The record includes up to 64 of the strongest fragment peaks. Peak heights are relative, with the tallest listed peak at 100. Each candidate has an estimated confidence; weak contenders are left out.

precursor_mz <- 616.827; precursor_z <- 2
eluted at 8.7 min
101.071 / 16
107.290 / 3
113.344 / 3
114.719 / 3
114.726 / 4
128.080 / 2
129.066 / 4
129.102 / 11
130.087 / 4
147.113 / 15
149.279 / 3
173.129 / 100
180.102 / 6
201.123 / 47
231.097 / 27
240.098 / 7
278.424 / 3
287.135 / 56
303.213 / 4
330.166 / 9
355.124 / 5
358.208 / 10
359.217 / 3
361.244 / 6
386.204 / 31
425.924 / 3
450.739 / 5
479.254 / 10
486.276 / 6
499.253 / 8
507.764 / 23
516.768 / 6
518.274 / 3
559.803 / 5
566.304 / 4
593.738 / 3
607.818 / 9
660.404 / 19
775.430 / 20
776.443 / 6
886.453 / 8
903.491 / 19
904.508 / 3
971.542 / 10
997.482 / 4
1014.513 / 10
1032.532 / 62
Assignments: y1 (147.11) | y3 (361.24) | y5 (660.40) | y6 (775.43) | y7 (903.49) | y8 (1032.53) | y8++ (516.77) | y9++ (566.30) | b2 (201.12) | b3 (330.17) | y1-H2O (129.10) | y1-NH3 (130.09) | y8-H2O (1014.51) | y8-H2O++ (507.76) | a2 (173.13) | precursor-H2O++ (607.82) | imm Q (101.07)
Top hit: TVEQDGK[+114.0429]TIK
Match confidence: near certain
PTMs: a diglycine remnant of ubiquitin on K7
Elemental formula: C51H89N15O20
Explained intensity: 61%
Bond coverage: 7 of 9
Measured neutral mass: 1231.639 Da
Residues whose order the peaks leave open: G6-K7, T8-I9

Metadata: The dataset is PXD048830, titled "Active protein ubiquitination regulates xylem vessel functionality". The sample material stems from Arabidopsis thaliana. The sample was digested using trypsin. Instrument: Q Exactive Plus; fragmentation: HCD.